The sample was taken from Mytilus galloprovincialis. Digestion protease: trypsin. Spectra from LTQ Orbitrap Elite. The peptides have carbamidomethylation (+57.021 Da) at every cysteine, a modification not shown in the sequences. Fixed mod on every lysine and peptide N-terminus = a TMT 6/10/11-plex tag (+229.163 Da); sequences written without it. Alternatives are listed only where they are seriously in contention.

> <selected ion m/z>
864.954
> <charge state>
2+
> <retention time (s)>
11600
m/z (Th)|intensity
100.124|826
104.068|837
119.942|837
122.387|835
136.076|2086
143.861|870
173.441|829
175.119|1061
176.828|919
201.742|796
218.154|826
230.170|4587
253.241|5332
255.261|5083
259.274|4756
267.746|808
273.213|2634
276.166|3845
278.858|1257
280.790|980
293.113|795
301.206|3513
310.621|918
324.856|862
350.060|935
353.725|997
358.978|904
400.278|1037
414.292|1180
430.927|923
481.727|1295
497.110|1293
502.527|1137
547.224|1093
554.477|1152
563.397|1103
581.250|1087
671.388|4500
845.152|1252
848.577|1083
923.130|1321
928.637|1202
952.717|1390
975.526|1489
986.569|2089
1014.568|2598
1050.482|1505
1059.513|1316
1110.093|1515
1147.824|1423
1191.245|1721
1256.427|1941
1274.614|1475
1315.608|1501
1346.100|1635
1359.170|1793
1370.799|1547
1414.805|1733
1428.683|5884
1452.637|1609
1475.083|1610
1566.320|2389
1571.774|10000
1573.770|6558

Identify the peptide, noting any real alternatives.
ALQELTEYFETR, probability 98%

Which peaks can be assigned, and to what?
136.076 immonium Y
175.119 y1
230.170 tag ion
273.213 a1
276.166 y2
301.206 b1
414.292 b2
671.388 b4
986.569 a7
1014.568 b7
1315.608 y10
1428.683 y11

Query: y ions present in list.
y1, y2, y10 and y11.

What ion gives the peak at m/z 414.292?
At m/z 414.292 the ion is b2, which denotes the first 2 residues (AL), charge 1+.